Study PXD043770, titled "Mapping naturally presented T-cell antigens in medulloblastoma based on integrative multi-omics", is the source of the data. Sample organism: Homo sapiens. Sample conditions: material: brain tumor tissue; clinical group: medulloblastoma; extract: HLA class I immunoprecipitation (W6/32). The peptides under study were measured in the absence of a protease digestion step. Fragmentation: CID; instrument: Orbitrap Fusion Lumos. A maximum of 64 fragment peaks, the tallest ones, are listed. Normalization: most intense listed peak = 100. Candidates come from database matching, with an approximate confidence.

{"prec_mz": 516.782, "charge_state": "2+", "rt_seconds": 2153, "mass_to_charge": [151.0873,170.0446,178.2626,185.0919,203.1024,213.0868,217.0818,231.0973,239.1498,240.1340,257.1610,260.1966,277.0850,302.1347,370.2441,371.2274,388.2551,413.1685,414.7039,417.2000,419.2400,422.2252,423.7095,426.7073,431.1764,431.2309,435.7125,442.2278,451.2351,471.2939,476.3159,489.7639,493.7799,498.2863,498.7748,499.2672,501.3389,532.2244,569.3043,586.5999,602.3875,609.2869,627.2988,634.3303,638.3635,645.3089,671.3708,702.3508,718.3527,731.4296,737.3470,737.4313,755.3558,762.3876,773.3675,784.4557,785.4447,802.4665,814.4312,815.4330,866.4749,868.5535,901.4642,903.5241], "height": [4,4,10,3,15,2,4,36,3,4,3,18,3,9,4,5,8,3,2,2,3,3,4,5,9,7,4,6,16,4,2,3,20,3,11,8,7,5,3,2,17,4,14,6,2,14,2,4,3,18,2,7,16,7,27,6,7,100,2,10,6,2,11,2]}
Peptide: TEAETIQKL
Estimated confidence: very strong
Elemental formula: C44H77N11O17 | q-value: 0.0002 | Precursor neutral mass: 1031.549 Da
Annotated peaks: 203.10 [a2], 213.09 [b2-H2O], 231.10 [b2], 257.16 [internal QK], 260.20 [y2], 302.13 [b3], 370.24 [y3-H2O], 371.23 [y3-NH3], 388.26 [y3], 413.17 [b4-H2O], 431.18 [b4], 442.23 [b8-H2O²⁺], 451.24 [b8²⁺], 471.29 [internal TIQK], 501.34 [y4], 532.22 [b5], 602.39 [y5], 627.30 [b6-H2O], 645.31 [b6], 731.43 [y6], 755.36 [b7-H2O], 773.37 [b7], 784.46 [y7-H2O], 785.44 [y7-NH3], 802.47 [y7], 901.46 [b8]